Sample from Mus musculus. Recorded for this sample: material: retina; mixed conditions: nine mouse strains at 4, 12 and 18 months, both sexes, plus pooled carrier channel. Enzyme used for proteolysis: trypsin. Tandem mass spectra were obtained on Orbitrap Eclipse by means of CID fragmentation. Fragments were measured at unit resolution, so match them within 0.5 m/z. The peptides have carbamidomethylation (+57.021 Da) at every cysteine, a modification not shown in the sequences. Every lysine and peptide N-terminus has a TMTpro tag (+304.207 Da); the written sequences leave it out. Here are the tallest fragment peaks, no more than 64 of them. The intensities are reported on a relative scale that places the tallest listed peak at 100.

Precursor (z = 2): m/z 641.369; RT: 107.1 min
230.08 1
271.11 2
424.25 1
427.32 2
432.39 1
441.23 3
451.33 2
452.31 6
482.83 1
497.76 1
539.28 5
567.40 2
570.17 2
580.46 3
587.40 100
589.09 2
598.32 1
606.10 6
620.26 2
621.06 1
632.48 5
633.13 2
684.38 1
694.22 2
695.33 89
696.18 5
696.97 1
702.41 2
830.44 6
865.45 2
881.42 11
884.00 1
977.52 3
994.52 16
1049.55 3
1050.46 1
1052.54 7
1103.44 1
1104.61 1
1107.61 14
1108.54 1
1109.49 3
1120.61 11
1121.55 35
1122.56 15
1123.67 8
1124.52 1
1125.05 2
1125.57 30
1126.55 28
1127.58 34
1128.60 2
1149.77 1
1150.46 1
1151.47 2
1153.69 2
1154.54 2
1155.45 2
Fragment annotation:
m/z 271.11: y2-NH3
m/z 452.31: b1
m/z 580.46: b2
m/z 587.40: y4
m/z 632.48: precursor-H2O²⁺
m/z 695.33: b3
m/z 696.18: b3 M+1
m/z 830.44: y6
m/z 881.42: b4
m/z 977.52: b5-NH3
m/z 994.52: b5
m/z 1107.61: b6
m/z 1108.54: b6 M+1
Peptide: FQDWLLR
Estimated confidence: very high, 99%
Close rivals: -
Calculated monoisotopic mass: 1280.7202 Da | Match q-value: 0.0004 | Precursor neutral mass: 1280.723 Da